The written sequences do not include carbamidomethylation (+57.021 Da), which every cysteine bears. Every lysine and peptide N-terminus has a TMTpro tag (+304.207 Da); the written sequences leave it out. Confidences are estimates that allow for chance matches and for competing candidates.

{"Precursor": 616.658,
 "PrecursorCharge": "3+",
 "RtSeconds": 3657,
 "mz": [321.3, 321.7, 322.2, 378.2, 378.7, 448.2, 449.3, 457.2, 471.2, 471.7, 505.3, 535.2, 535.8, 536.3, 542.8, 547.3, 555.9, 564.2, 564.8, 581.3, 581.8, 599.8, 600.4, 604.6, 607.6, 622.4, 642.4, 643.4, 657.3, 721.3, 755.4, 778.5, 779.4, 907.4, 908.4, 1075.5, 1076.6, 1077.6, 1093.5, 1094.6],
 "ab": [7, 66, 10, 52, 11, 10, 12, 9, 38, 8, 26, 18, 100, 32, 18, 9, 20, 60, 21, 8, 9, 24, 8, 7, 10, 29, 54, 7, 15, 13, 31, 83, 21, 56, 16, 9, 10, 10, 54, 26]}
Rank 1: AEHIWEGVSSATTR (confidence 99%)
Mods: only the fixed ones | Monoisotopic mass: 1846.9498 Da | Share of listed intensity explained: 77% | Order taken from the database: A1-E2, A11-R14
Peak assignments: 535.8 (b6 2+), 778.5 (y8), 321.7 (b3 2+), 564.2 (b7 2+), 907.4 (y9), 1093.5 (y10), 642.4 (b3), 378.2 (b4 2+), 471.2 (b5 2+), 755.4 (b4), 622.4 (y6), 1094.6 (y10 M+1), 505.3 (b2), 779.4 (y8 M+1), 535.2 (y5), 908.4 (y9 M+1), 657.3 (b9 2+), 721.3 (y7), 448.2 (y4), 1075.5 (y10-H2O), 547.3 (y10 2+), 643.4 (b3 M+1)

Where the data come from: The sample derives from Streptomyces formicae. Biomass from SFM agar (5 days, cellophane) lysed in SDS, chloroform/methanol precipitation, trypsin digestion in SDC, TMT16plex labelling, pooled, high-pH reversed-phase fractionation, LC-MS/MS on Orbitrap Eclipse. Protein cleavage by trypsin. Spectra from Orbitrap Eclipse, fragmentation method CID. Fragment masses are of low resolution, good to about 0.5 m/z.